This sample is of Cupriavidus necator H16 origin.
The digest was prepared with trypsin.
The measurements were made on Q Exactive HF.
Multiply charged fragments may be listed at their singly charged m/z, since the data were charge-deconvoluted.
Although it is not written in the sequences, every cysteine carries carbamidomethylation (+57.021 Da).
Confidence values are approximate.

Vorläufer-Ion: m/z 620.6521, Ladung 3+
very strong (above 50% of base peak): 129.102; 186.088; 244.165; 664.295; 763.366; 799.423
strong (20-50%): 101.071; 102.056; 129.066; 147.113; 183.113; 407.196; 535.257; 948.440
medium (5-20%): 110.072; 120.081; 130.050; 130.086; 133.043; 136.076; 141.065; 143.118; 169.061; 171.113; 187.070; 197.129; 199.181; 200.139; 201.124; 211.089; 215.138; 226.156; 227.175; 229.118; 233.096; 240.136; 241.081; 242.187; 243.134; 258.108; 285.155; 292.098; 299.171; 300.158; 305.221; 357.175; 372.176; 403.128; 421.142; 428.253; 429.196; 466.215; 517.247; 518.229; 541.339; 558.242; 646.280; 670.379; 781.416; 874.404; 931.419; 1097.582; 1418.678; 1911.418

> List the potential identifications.
1. LKADLEEIGQVEQM[Dioxidation]PK, 0.90

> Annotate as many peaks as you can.
101.07 immonium Q
102.06 immonium E
129.10 y1-H2O
130.09 y1-NH3
143.12 internal IG-CO
147.11 y1
171.11 internal IG
186.09 internal GQ
187.07 internal AD
200.14 internal KA
201.12 internal DL-CO
215.14 internal LE-CO
226.16 y2-H2O
229.12 internal DL
242.19 b2
243.13 internal LE
244.17 y2
258.11 internal EQ
285.16 internal GQV
292.10 internal QM[Dioxidation]
299.17 internal IGQ
300.16 internal ADL
357.18 internal QVE
372.18 internal LEE
403.13 internal EQM[Dioxidation]-H2O
407.20 y3
421.14 internal EQM[Dioxidation]
428.25 b4
429.20 internal ADLE
466.22 y8-NH3²⁺
517.25 y4-H2O
518.23 y4-NH3
535.26 y4
541.34 b5
646.28 y5-H2O
664.30 y5
670.38 b6
763.37 y6
781.42 b7-H2O
799.42 b7
874.40 y7-NH3
931.42 y8-NH3
948.44 y8
1097.58 b10

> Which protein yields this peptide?
Translation initiation factor IF-3 (infC, A0AAE5ZCV1), residues 142 to 157.